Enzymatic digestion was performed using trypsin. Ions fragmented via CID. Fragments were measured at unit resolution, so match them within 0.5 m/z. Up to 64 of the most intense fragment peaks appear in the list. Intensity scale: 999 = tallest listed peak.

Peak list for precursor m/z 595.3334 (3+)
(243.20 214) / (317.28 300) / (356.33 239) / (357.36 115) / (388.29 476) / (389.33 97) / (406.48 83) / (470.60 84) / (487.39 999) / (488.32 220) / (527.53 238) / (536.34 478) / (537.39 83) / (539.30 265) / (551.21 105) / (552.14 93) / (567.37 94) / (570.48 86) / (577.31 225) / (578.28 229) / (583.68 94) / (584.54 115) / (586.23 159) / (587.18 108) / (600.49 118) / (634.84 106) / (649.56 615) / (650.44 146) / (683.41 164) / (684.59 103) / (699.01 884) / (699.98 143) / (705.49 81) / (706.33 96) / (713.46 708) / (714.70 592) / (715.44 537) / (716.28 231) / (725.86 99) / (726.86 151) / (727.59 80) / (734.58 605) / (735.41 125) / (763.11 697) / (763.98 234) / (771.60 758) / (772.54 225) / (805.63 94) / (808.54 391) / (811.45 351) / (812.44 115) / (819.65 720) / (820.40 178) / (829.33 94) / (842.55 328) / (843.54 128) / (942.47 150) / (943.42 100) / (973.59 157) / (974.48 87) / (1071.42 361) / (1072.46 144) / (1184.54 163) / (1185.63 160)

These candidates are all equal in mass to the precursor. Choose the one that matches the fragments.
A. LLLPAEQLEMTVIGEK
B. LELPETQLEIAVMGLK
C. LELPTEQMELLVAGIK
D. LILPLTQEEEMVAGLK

LELPTEQMELLVAGIK, labeled C.

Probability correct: 99%
Peak annotations:
243.20: b2
317.28: y3
356.33: b3
388.29: y4
389.33: y4 iso1
487.39: y5
488.32: y5 iso1
536.34: b9++ or b5-H2O
551.21: y10++
600.49: y6
649.56: b11++
683.41: b6
699.01: b12++
713.46: y7
734.58: b13++
763.11: b14++
771.60: y14++
811.45: b7
812.44: b7 iso1
819.65: b15++
842.55: y8
843.54: y8 iso1
942.47: b8
943.42: b8 iso1
973.59: y9
974.48: y9 iso1
1071.42: b9
1072.46: b9 iso1
1184.54: b10